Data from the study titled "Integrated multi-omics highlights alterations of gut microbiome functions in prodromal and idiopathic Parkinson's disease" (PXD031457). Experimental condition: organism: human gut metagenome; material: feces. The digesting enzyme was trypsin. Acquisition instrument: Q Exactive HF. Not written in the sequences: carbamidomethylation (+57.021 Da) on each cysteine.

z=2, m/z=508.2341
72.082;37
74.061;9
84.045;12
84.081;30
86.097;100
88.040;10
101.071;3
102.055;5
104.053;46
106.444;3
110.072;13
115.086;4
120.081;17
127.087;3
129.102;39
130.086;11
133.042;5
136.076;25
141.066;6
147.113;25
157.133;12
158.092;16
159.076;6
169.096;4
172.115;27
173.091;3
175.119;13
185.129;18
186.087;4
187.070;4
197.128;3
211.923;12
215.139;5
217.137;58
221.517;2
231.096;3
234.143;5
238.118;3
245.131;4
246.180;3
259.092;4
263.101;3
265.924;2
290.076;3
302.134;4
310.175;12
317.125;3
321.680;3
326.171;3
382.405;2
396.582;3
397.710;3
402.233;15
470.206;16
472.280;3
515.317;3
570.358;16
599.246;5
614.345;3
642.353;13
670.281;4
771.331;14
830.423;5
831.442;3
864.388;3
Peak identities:
m/z 74.061: imm T
m/z 84.045: imm E-H2O
m/z 84.081: imm K-NH3
m/z 86.097: imm L/I
m/z 102.055: imm E
m/z 104.053: imm M
m/z 129.102: y1-H2O
m/z 130.086: y1-NH3
m/z 133.042: imm C(cam)
m/z 136.076: imm Y
m/z 147.113: y1
m/z 173.091: int TA
m/z 197.128: int LT-H2O
m/z 215.139: int LT
m/z 217.137: a2
m/z 245.131: b2
m/z 302.134: int TAE
m/z 310.175: y2
m/z 470.206: y3
m/z 599.246: y4
m/z 670.281: y5
m/z 771.331: y6
Peptide call: MLTAECYK (confident, 99%)
Chemical formula: C43H70N10O14S2 | Monoisotopic mass: 1014.4514 Da | Explained intensity: 58% | Bonds covered: 6 of 7 | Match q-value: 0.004